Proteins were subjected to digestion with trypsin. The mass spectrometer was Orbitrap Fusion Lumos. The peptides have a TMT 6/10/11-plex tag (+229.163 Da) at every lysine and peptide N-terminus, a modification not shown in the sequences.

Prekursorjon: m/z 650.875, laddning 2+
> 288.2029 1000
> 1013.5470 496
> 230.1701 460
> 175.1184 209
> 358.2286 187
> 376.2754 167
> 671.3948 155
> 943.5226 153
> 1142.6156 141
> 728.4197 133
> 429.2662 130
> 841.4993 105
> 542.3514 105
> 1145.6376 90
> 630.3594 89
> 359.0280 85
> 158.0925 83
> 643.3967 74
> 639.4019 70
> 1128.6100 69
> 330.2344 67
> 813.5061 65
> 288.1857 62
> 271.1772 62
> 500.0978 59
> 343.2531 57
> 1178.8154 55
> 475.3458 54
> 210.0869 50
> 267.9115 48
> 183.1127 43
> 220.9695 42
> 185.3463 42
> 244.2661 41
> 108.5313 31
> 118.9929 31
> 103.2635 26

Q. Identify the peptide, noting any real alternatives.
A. QALEGLGDLR 99%

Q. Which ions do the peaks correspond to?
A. 158.0925 (y1-NH3), 175.1184 (y1), 230.1701 (whole tag), 271.1772 (y2-NH3), 288.2029 (y2), 330.2344 (a1), 358.2286 (b1), 429.2662 (b2), 542.3514 (b3), 630.3594 (y6), 643.3967 (a4), 671.3948 (b4), 728.4197 (b5), 813.5061 (a6), 841.4993 (b6), 943.5226 (y9), 1013.5470 (b8)

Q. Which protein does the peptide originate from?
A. histidine--tRNA ligase (HARS2, A0A8C0Q497), residues 301 to 310; number of other genes with the same peptide: 2.

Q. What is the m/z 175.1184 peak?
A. Peak m/z 175.1184 -> y1: the last residue (R), charge 1+.

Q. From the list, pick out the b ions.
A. b1, b2, b3, b4, b5, b6 and b8.